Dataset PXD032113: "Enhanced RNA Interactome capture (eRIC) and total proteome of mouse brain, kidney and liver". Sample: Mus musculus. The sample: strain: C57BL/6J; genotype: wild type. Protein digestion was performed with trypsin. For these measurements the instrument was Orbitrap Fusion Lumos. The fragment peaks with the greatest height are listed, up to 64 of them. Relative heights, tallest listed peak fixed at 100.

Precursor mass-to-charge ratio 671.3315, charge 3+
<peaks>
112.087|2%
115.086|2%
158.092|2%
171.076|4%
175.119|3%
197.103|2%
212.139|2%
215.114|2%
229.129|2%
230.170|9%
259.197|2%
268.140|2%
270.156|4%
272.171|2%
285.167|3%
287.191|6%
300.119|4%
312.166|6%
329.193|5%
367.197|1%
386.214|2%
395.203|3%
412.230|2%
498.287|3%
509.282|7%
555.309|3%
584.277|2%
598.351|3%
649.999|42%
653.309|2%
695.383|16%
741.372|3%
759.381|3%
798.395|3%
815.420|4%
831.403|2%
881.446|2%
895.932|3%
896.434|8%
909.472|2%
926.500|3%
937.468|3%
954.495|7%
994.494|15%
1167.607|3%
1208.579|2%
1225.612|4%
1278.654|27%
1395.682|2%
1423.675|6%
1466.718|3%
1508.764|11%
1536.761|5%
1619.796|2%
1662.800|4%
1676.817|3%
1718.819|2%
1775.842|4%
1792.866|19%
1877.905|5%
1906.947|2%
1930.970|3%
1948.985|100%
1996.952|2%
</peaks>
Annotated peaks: 112.087 [Imm-R-NH3] | 158.092 [y1-NH3] | 175.119 [y1] | 230.170 [tag ion] | 259.197 [a1] | 272.171 [y2] | 287.191 [b1] | 312.166 [y3-NH3] | 329.193 [y3] | 412.230 [y4-CH4SO] | 498.287 [b3] | 555.309 [b4] | 649.999 [p-CH4SO+++] | 653.309 [b5-NH3] | 695.383 [y7-CH4SO] | 741.372 [b6] | 759.381 [y7] | 798.395 [b7] | 881.446 [y9-CH4SO] | 926.500 [a8] | 937.468 [b8-NH3] | 954.495 [b8] | 994.494 [y10-CH4SO] | 1278.654 [y13-CH4SO] | 1395.682 [a13] | 1423.675 [b13] | 1508.764 [a14] | 1536.761 [b14] | 1619.796 [b15-CH4SO] | 1676.817 [b16-CH4SO]
ID: (+229.16)-GPNGDAGRP(+15.99)GEP(+15.99)GLM(+15.99)GPR
Estimated confidence: leaning